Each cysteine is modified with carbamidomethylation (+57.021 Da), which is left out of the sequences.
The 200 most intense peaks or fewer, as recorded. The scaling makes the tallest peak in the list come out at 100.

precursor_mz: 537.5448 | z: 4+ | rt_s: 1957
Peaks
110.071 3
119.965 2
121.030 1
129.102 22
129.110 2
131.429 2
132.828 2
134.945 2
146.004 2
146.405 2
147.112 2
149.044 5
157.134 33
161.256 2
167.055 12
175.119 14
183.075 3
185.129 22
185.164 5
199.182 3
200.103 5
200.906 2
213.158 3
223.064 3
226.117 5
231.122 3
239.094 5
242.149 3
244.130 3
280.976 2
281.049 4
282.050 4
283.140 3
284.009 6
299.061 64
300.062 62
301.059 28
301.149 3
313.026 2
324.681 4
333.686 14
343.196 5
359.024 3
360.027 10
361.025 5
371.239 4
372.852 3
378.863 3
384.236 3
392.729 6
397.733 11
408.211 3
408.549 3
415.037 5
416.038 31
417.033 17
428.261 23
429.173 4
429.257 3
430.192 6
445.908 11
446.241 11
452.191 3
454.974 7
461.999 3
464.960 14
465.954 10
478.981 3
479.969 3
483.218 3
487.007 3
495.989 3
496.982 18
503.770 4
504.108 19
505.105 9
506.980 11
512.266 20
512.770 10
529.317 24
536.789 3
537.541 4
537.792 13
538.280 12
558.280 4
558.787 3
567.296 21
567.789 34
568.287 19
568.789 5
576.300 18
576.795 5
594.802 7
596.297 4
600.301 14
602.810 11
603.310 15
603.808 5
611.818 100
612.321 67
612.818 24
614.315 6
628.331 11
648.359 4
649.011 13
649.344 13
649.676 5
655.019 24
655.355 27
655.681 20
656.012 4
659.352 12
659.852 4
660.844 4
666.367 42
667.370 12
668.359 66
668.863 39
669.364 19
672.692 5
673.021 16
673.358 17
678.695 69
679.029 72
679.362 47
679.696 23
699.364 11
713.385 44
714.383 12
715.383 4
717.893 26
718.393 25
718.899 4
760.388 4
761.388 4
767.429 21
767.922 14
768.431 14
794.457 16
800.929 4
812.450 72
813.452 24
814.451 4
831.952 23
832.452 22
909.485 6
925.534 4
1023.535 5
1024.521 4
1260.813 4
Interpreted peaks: 110.071: imm. H, 157.134: a2, 175.119: y1, 185.129: b2, 185.164: internal VI-CO, 200.103: internal AQ, 213.158: internal VI, 242.149: b3, 244.130: internal DK, 301.149: internal GDK, 324.681: y6-H2O++, 333.686: y6++, 371.239: y3, 397.733: y7++, 408.211: y11+++, 408.549: y11+++ 13C, 428.261: y4, 429.173: internal AQND, 430.192: internal GDKE, 445.908: y12+++, 446.241: y8-H2O++, 512.266: y9++, 512.770: y9++ 13C, 529.317: y5, 537.541: p++++, 567.296: y10-H2O++, 567.789: y10-NH3++, 568.287: y10-NH3++ 13C, 568.789: y10-NH3++ 13C2, 576.300: y10++, 596.297: b6-H2O, 602.810: y11-H2O++, 603.310: y11-NH3++, 603.808: y11-NH3++ 13C, 611.818: y11++, 612.321: y11++ 13C, 612.818: y11++ 13C2, 614.315: b6, 648.359: y6-H2O, 655.019: y18+++, 655.355: y18+++ 13C, 659.352: y12-H2O++, 659.852: y12-H2O++ 13C, 666.367: y6, 667.370: y6 13C, 668.359: y12++, 668.863: y12++ 13C, 669.364: y12++ 13C2, 678.695: y19+++, 679.029: y19+++ 13C, 679.362: y19+++ 13C2, 679.696: y19+++ 13C3, 713.385: b7, 714.383: b7 13C, 715.383: b7 13C2, 717.893: y13++, 718.393: y13++ 13C, 718.899: y13++ 13C2, 767.429: y14++, 794.457: y7, 800.929: b15-H2O++, 812.450: b8, 813.452: b8 13C, 814.451: b8 13C2, 831.952: y15++, 832.452: y15++ 13C, 909.485: y8, 925.534: b9, 1023.535: y9
Matches: {"IAGDKEVVIAQNDKHTGPVR": 0.99}
Modifications: none | Monoisotopic mass: 2146.1495 Da | Precursor mass error: +0.3 ppm | Explained intensity: 66% | Bonds covered: 17 of 19 | Organism: Homo sapiens | Neutral mass: 2146.150 Da

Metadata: organism=Homo sapiens. The technique used to fragment the peptides was HCD.